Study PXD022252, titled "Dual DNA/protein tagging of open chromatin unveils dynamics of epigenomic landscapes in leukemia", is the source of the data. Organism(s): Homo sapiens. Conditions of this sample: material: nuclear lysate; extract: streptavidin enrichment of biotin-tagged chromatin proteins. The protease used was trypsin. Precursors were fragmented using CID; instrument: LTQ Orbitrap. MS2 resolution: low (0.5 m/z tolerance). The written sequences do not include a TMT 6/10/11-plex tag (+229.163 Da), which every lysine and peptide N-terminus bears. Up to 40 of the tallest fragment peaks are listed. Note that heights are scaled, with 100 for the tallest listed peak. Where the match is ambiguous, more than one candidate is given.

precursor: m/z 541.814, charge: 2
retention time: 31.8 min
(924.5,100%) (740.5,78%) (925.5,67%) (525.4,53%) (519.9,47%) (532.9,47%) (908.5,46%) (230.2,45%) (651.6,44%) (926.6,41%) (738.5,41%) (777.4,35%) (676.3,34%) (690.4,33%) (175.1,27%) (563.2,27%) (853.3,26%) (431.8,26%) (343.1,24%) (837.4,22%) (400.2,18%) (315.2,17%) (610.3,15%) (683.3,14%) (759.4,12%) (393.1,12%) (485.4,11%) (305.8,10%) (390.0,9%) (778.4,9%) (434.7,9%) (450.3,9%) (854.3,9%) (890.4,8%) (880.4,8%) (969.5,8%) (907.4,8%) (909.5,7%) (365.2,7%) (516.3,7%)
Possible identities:
1) YGIITMR | 0.99
Modified residues: only the fixed ones; Formula: C46[13C]4H84N11[15N]O12S; Calculated mass: 1081.6157 Da; Protein: DDB1- and CUL4-associated factor 4-like protein 2 (DCAF4L2, Q8NA75); Measured neutral mass: 1081.613 Da; Order not fixed by the main ion series: none
Ion assignments:
y(1) +R: 175.1
y(6): 690.4
b(1) +Y: 393.1
b(2) +G: 450.3
b(3) +I: 563.2
b(4) +I: 676.3
b(5) +T: 777.4
b(6) +M: 908.5
y(3)-NH3: 390.0
b(5)-H2O: 759.4
b(6)-H2O: 890.4
a(1): 365.2
a(6): 880.4
p-H2O++: 532.9
b(5) iso1: 778.4
b(6) iso1: 909.5